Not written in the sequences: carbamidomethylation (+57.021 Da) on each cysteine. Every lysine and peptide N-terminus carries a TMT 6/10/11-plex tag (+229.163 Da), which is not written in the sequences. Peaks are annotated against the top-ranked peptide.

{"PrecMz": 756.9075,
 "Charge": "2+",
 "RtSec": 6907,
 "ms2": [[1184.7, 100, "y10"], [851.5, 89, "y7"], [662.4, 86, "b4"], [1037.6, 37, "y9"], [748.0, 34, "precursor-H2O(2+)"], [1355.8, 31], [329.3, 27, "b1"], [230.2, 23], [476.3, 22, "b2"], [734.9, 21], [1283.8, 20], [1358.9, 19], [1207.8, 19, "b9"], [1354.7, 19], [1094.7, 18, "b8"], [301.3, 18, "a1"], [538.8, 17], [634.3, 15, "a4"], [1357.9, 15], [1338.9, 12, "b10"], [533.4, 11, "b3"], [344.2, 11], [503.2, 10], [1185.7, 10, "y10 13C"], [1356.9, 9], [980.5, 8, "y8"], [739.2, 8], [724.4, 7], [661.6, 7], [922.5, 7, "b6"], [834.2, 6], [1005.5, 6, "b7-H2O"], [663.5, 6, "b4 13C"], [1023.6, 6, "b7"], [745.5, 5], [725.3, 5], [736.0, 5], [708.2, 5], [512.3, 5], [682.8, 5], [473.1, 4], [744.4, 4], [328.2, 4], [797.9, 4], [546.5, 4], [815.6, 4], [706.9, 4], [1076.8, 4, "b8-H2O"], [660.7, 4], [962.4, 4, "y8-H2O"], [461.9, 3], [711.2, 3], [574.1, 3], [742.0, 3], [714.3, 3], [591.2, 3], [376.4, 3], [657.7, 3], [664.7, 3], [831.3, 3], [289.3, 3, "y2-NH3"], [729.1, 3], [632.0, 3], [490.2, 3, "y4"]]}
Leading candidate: VFGEPYTAIMR
Estimated probability: 0.99
Mods: only the fixed ones
Molecular formula: C67[13C]4H110N15[15N]O18S
Error: -0.3 ppm
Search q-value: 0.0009
Protein match: Maltase (PAPYR_2976, A0ABQ8UVG1)
Species: Paratrimastix pyriformis
Precursor neutral mass: 1511.800 Da
Termini: one end was not made by the enzyme
Order taken from the database: P5-Y6

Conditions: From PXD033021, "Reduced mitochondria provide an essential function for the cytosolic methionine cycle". Taxon: Paratrimastix pyriformis. Sample conditions: material: cells; tmt channels: differential centrifugation subcellular fractions (LOPIT). The peptides come from proteins digested with trypsin. Acquisition: CID on Orbitrap Fusion. Low-resolution MS/MS; allow 0.5 m/z on fragment masses.